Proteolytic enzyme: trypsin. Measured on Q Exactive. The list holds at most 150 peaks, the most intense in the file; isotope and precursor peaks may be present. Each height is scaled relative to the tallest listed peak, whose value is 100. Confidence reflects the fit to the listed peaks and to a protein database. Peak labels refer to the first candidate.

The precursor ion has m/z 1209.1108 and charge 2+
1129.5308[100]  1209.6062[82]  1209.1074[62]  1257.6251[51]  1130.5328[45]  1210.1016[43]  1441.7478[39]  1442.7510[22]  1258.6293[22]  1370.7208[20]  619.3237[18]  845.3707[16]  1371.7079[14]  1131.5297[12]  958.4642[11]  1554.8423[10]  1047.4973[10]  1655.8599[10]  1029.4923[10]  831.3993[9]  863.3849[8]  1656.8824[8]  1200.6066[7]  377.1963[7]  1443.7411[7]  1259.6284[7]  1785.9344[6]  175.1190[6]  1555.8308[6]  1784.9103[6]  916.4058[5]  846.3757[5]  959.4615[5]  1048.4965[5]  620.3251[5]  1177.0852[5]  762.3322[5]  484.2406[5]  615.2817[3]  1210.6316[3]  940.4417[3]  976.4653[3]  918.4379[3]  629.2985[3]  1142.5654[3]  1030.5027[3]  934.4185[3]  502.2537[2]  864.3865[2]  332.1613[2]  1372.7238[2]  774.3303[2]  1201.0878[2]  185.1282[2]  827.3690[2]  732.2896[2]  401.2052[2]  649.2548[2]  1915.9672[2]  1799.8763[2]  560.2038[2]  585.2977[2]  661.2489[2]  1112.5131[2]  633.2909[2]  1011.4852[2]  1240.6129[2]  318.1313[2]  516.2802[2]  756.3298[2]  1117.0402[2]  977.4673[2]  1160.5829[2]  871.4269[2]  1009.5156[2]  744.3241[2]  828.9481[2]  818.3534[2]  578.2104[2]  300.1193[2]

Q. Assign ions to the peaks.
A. 175.1190 (y1), 377.1963 (y3), 619.3237 (y5), 831.3993 (y7), 918.4379 (y8), 1129.5308 (y10), 1257.6251 (y11), 1370.7208 (y12), 1441.7478 (y13), 1554.8423 (y14), 1655.8599 (y15), 1784.9103 (y16), 1915.9672 (y17), 1117.0402 (y20++), 185.1282 (b2), 401.2052 (b4), 502.2537 (b5), 633.2909 (b6), 762.3322 (b7), 863.3849 (b8), 976.4653 (b9), 1047.4973 (b10), 1160.5829 (b11), 1112.5131 (y10-NH3), 1240.6129 (y11-NH3), 484.2406 (b5-H2O), 615.2817 (b6-H2O), 744.3241 (b7-H2O), 845.3707 (b8-H2O), 958.4642 (b9-H2O), 1029.4923 (b10-H2O), 1142.5654 (b11-H2O), 1200.6066 (precursor-NH3++), 1209.1074 (precursor++), 300.1193 (int. SPD), 318.1313 (int. SET), 620.3251 (y5 isotope), 846.3757 (b8-H2O isotope), 864.3865 (b8 isotope), 959.4615 (b9-H2O isotope), 977.4673 (b9 isotope), 1030.5027 (b10-H2O isotope), 1048.4965 (b10 isotope), 1130.5328 (y10 isotope), 1131.5297 (y10 2nd isotope), 1209.6062 (precursor++ isotope), 1210.1016 (precursor++ 2nd isotope), 1258.6293 (y11 isotope), 1259.6284 (y11 2nd isotope), 1442.7510 (y13 isotope)

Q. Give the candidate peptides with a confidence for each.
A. LASETMETIAIKPNSPDIEAMR
Confidence in the match: high, 99%